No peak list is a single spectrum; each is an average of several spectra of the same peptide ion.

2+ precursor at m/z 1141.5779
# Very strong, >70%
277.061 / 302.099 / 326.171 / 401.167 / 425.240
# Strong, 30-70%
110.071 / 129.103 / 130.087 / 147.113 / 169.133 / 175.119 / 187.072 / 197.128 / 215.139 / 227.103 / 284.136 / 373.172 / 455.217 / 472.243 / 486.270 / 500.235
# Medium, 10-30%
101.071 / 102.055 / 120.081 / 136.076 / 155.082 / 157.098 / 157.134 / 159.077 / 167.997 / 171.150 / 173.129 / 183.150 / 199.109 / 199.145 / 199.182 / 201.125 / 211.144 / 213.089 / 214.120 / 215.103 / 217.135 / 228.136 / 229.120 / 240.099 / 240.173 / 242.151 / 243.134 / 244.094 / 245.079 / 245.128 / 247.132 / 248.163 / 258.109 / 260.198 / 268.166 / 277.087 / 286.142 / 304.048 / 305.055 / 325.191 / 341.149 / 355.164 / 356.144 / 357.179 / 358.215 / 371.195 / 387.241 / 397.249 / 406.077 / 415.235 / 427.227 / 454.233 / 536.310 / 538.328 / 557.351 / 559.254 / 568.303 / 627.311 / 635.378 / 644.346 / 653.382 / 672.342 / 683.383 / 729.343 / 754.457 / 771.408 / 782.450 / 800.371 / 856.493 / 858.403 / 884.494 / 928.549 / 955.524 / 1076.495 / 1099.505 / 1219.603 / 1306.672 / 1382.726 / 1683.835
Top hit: GEDVVVPGLFAVGEIAC[+57.0215]VSVHGA
Confidence in the match: good
Other candidates: none
Mods: carbamidomethylation on C17; Monoisotopic mass: 2281.1413 Da; Share of listed intensity explained: 29%; Bond coverage: 6 of 22; Protein: Succinate dehydrogenase flavoprotein subunit (sdhA, P0AC41); Protein's organism: Escherichia coli; Order not shown by the fragments: G1-E2, V6-I15, A16-V20, H21-A23
Fragment assignments:
102.055,imm. E
110.071,imm. H
120.081,imm. F
159.077,a2
187.072,b2
228.136,internal-AVG
268.166,internal-PGL
284.136,y3
286.142,internal-VGE
302.099,b3
357.179,internal-AVGE
371.195,internal-GEIA
373.172,a4
401.167,b4
415.235,internal-PGLF
472.243,a5
486.270,internal-PGLFA
500.235,b5
800.371,y8

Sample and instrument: The specimen is from Escherichia coli. Fragmentation type: HCD.